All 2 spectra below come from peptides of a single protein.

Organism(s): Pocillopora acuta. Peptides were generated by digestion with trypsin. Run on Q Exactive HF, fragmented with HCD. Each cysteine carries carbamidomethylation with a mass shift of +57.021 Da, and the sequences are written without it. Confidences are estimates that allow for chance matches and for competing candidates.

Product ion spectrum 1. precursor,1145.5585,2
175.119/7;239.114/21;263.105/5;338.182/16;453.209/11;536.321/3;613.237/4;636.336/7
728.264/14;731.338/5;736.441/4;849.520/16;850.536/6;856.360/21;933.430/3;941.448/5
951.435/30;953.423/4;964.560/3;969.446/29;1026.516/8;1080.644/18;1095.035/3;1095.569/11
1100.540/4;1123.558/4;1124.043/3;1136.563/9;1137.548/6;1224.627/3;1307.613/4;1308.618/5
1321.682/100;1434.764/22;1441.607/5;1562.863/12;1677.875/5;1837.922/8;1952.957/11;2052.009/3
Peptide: THVDCDKLPEMDLSLFITR
Est. probability: 99%
Annotation: 175.119 -> y1+; 239.114 -> b2+; 338.182 -> b3+; 453.209 -> b4+; 536.321 -> y4+; 613.237 -> b5+; 728.264 -> b6+; 736.441 -> y6+; 849.520 -> y7+; 856.360 -> b7+; 941.448 -> a8+; 951.435 -> b16++; 969.446 -> b8+; 1026.516 -> y17++; 1095.035 -> y18++; 1136.563 -> precursor-H2O++; 1224.627 -> y10+; 1321.682 -> y11+; 1434.764 -> y12+; 1441.607 -> b12+; 1562.863 -> y13+; 1677.875 -> y14+; 1837.922 -> y15+; 1952.957 -> y16+; 2052.009 -> y17+

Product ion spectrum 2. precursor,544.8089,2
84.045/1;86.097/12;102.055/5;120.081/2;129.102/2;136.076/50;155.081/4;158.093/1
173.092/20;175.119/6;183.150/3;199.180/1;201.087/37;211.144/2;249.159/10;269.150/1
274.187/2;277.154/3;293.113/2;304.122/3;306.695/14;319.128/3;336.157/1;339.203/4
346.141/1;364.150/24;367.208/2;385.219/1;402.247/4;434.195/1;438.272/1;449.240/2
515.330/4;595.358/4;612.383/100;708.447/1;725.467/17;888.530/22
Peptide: AEYLPIQVR
Est. probability: 99%
Annotation: 84.045 -> immonium E-H2O; 86.097 -> immonium L/I; 102.055 -> immonium E; 136.076 -> immonium Y; 158.093 -> y1-NH3+; 173.092 -> a2+; 175.119 -> y1+; 183.150 -> int LP-CO; 201.087 -> b2+; 211.144 -> int LP; 249.159 -> int YL-CO; 274.187 -> y2+; 277.154 -> int YL; 293.113 -> int EY; 306.695 -> y5++; 336.157 -> a3+; 339.203 -> int PIQ; 346.141 -> b3-H2O+; 364.150 -> b3+; 385.219 -> y3-NH3+; 402.247 -> y3+; 438.272 -> int PIQV; 515.330 -> y4+; 595.358 -> y5-NH3+; 612.383 -> y5+; 725.467 -> y6+; 888.530 -> y7+

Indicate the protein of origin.
Peroxidase (PMEA_00003783, A0AAU9WDK4, Pocillopora meandrina).

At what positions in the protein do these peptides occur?
AEYLPIQVR (538-546), THVDCDKLPEMDLSLFITR (752-770).

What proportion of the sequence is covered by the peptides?
The protein has 801 residues and they cover 28 of them (3%).